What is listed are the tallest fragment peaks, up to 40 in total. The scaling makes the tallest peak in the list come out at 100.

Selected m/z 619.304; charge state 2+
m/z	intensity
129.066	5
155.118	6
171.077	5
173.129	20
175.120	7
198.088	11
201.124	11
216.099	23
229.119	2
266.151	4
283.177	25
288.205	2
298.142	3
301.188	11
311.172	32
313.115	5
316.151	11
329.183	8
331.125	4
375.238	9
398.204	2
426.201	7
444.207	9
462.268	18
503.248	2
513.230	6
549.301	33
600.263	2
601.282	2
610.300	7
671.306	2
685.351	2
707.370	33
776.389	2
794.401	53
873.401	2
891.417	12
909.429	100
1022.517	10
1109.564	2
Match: GASIDSSASSSLR
Certainty: high, 99%
PTMs: none; Molecular formula: C48H84N16O22; Calculated mass: 1236.5946 Da; Matched intensity: 89%; Order taken from the database: G1-A2, S7-A8
Annotation: 909.429 [y(9)]; 794.401 [y(8)]; 707.370 [y(7)]; 549.301 [y(5)]; 311.172 [b(4)-H2O]; 216.099 [b(3)]; 173.129 [internal SI-CO]; 462.268 [y(4)]; 891.417 [y(9)-H2O]; 316.151 [internal SID]; 301.188 [a(4)]; 198.088 [b(3)-H2O]; 201.124 [internal SI]; 1022.517 [y(10)]; 444.207 [b(5)]; 375.238 [y(3)]; 329.183 [b(4)]; 426.201 [b(5)-H2O]; 175.120 [y(1)]; 610.300 [prec-H2O^2]; 513.230 [b(6)-H2O]; 129.066 [b(2)]; 298.142 [internal SID-H2O]; 229.119 [internal ID]; 600.263 [b(7)-H2O]; 671.306 [b(8)-H2O]; 776.389 [y(8)-H2O]; 288.205 [y(2)]; 503.248 [y(10)-NH3^2]

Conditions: The sample material stems from Homo sapiens. MS2 fragmentation method: HCD.